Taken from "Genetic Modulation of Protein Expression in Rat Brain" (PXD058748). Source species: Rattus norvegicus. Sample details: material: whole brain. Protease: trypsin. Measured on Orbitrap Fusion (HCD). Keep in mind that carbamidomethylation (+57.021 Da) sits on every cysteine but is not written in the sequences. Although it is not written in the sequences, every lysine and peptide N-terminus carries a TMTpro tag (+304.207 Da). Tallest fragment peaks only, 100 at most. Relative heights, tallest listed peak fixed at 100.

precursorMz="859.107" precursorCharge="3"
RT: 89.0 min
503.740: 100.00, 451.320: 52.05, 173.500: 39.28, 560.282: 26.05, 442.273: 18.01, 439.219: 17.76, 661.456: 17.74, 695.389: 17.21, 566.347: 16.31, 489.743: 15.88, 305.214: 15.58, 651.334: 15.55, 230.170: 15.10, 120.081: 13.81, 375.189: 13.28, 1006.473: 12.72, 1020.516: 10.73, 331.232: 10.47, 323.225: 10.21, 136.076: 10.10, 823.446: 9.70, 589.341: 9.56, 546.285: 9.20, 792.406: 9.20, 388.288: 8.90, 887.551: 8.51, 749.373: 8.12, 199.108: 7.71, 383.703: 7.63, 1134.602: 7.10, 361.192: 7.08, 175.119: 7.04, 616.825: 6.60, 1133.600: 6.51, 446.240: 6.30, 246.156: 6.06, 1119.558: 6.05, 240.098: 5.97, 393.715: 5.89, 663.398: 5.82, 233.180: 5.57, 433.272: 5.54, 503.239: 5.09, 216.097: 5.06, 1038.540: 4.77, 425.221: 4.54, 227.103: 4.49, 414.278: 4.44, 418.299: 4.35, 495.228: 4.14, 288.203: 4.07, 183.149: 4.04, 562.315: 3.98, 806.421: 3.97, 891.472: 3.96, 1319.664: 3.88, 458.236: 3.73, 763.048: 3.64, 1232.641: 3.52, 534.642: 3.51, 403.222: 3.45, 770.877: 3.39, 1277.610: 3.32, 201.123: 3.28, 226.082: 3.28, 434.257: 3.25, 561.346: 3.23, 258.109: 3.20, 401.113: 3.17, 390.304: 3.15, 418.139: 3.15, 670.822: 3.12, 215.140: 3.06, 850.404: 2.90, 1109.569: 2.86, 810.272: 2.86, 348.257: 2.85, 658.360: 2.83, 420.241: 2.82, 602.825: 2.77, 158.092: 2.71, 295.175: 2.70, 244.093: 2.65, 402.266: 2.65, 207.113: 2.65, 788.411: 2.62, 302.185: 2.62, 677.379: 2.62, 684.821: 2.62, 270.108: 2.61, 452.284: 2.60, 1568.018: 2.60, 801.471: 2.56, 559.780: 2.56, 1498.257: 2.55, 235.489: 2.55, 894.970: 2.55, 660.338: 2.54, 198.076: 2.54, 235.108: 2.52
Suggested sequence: HFCQEILSFASQQEDK
How sure: 0.99
Mods: only the fixed ones
Molecular formula: C101[13C]14H177N25[15N]4O35S
Backbone bonds with an ion: 14 of 15
Taxon: Rattus norvegicus
Fragment annotation:
y1: 451.320
y2: 566.347
y3: 695.389
y4: 823.446
y6: 1038.540
y7: 1109.569
b1: 442.273
b2: 589.341
b2(2+): 295.175
b3: 749.373
b3(2+): 375.189
b4(2+): 439.219
b5: 1006.473
b5(2+): 503.740
b6: 1119.558
b6(2+): 560.282
b7: 1232.641
b7(2+): 616.825
b8: 1319.664
b8(2+): 660.338
y3-18: 677.379
y4-17: 806.421
y4-18(2+): 403.222
y7-18(2+): 546.285
b5-17(2+): 495.228
b8-18(2+): 651.334
a1: 414.278
a2: 561.346
LS internal: 201.123
SF-28 internal: 207.113
SQ internal: 216.097
SF internal: 235.108
QE-18 internal: 240.098
QE internal: 258.109
CQE internal: 418.139
imm. F: 120.081
intact tag: 305.214